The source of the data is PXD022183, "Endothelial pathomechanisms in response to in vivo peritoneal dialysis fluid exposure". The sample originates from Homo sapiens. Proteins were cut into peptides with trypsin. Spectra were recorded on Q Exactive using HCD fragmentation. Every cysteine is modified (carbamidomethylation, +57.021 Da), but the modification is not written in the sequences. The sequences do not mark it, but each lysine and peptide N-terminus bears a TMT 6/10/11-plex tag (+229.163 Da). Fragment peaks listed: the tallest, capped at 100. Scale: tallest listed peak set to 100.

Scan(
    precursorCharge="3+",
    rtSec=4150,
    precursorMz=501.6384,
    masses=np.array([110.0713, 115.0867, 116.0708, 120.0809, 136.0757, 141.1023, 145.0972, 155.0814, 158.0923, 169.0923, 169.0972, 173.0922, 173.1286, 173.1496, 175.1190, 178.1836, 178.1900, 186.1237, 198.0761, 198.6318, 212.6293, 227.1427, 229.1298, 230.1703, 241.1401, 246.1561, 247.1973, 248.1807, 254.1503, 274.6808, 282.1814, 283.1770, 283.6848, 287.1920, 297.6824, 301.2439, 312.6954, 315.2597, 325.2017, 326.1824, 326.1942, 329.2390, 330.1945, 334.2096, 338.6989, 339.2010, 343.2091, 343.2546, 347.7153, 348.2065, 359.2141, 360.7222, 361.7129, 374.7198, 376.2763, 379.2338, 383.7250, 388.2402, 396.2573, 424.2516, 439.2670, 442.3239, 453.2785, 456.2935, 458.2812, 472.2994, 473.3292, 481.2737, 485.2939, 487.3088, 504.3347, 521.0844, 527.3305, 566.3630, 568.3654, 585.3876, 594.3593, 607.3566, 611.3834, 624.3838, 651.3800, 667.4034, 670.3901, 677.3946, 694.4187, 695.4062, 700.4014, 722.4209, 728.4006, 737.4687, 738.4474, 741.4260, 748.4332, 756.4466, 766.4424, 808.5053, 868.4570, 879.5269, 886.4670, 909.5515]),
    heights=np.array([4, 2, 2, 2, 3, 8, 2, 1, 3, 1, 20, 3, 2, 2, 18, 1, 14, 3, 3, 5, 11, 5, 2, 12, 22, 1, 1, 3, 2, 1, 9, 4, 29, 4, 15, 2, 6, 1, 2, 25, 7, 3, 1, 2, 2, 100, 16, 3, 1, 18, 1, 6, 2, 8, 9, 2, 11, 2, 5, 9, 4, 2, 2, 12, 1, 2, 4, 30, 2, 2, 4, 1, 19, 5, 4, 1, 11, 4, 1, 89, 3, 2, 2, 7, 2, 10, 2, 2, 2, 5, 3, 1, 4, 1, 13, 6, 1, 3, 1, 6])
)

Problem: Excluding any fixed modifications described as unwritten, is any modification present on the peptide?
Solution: The answer is no.

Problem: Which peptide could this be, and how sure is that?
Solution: GHGLTALPALPAR (prob. 99%)

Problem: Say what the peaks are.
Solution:
mz,ion
339.2010,b5-H2O^2
624.3838,y6
481.2737,b3
326.1824,y3-NH3
241.1401,b3^2
169.0972,int. PA
527.3305,y5
348.2065,b5^2
175.1190,y1
343.2091,y3
297.6824,b4^2
766.4424,b6
230.1703,intact tag
456.2935,y4
594.3593,b4
212.6293,b2^2
383.7250,b6^2
695.4062,b5
424.2516,b2
282.1814,int. ALP
374.7198,b6-H2O^2
141.1023,int. PA-CO
677.3946,b5-H2O
312.6954,y6^2
808.5053,y8
909.5515,y9
360.7222,y7-NH3^2
396.2573,a2
566.3630,a4
737.4687,y7
748.4332,b6-H2O
287.1920,b1
110.0713,imm(H)
439.2670,y4-NH3
607.3566,y6-NH3
173.0922,int. TA
738.4474,a6
158.0923,y1-NH3
879.5269,b7
325.2017,y3-H2O
453.2785,a3
229.1298,y2-NH3
379.2338,int. PALP
145.0972,int. TA-CO
155.0814,int. TA-H2O
246.1561,y2

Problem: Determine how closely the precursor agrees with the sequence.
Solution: The m/z should be 501.6383 in theory, so the error is +0.1 ppm.

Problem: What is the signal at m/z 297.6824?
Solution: The ion b4^2 accounts for m/z 297.6824: the first 4 residues (GHGL), charge 2+.

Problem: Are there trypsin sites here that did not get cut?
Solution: The peptide contains none.